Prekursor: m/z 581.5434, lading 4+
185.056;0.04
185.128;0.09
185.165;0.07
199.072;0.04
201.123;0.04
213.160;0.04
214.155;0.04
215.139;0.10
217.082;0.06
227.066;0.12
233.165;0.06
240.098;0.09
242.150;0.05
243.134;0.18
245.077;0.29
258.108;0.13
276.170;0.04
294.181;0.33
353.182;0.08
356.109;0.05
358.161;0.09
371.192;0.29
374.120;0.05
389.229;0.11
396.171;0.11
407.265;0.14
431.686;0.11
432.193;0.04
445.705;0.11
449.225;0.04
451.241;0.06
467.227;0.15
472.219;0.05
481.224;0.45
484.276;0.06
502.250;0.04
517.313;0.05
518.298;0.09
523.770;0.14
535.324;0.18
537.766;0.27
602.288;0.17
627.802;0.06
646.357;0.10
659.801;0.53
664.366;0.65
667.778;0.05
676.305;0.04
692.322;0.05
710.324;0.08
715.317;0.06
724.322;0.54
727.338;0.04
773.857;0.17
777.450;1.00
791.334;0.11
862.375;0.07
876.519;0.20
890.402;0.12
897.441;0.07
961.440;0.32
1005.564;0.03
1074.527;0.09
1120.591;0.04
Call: KREM(ox)DDVAIEDEVLEQLFK - 99%
Modified residues: oxidation on M4 | Elemental formula: C100H163N25O36S | Theoretical neutral mass: 2322.1413 Da | Error: +1.4 ppm | Share of listed intensity explained: 88% | Cleavages seen: 13 of 18 | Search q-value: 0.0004
Marked peaks: 185.13: internal-AI, 185.17: internal-VL-CO, 213.16: internal-VL, 214.16: internal-QL-CO, 215.14: internal-IE-CO, 217.08: internal-ED-CO, 227.07: internal-ED-H2O, 240.10: internal-EQ-H2O, 242.15: internal-QL, 243.13: internal-IE, 245.08: internal-ED, 258.11: internal-EQ, 276.17: y2-H2O, 294.18: y2, 353.18: internal-LEQ-H2O, 356.11: internal-EDE-H2O, 358.16: internal-IED, 371.19: internal-LEQ, 374.12: internal-EDE, 389.23: y6 2+, 396.17: b6 2+, 407.27: y3, 445.71: b7 2+, 472.22: b8-H2O 2+, 481.22: b8 2+, 484.28: internal-LEQL, 517.31: y4-H2O, 518.30: y4-NH3, 535.32: y4, 537.77: b9 2+, 602.29: b10 2+, 646.36: y5-H2O, 659.80: b11 2+, 664.37: y5, 676.31: b5, 715.32: b12-H2O 2+, 724.32: b12 2+, 727.34: b6-CH4SO, 773.86: b13 2+, 777.45: y6, 791.33: b6, 876.52: y7, 890.40: b7, 897.44: b8-CH4SO, 961.44: b8, 1005.56: y8, 1074.53: b9, 1120.59: y9

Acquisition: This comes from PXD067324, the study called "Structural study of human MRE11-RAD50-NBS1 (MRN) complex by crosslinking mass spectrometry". The sample originates from Homo sapiens. Sample conditions: material: purified recombinant MRN complex with ATM and DNA; strain: Expi293F (expression host); treatment: BS3 crosslinking with 80 bp dsDNA, ATP and ATM; extract: in-gel trypsin digest. Proteins were cut into peptides with trypsin. Instrument = Orbitrap Exploris 480. Fragment m/z values are singly charged equivalents where a charge could be assigned, and as recorded otherwise.